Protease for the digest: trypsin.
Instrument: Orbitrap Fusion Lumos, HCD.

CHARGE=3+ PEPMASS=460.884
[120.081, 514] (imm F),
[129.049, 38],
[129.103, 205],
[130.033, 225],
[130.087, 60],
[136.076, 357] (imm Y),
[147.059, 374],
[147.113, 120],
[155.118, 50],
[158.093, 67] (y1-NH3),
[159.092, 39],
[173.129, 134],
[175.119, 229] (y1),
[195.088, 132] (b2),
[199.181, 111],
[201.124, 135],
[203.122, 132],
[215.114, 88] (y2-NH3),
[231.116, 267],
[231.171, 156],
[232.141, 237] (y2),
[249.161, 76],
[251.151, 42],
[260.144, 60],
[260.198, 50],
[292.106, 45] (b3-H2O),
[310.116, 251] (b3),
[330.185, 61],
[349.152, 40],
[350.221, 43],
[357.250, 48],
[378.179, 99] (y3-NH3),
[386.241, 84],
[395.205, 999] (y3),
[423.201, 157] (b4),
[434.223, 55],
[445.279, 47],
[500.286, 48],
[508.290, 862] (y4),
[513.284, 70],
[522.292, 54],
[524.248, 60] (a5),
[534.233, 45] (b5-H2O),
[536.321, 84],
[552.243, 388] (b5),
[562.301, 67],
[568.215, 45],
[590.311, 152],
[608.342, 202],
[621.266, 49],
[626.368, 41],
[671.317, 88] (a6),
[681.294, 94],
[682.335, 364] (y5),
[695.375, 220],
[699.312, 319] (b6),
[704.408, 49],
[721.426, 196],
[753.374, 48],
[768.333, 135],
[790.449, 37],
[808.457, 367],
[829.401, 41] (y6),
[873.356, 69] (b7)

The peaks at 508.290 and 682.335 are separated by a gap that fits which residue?
gap=174.045; residue=cysteine (C) with propionamide; residue mass=174.046

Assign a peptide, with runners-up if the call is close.
GHDLEFC(+71.04)LYGR (confidence 0.90)

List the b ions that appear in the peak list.
b2, b3, b4, b5, b6 and b7.

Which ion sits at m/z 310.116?
The peak at m/z 310.116 is the ion b3, which here means the first 3 residues (GHD), charge 1+.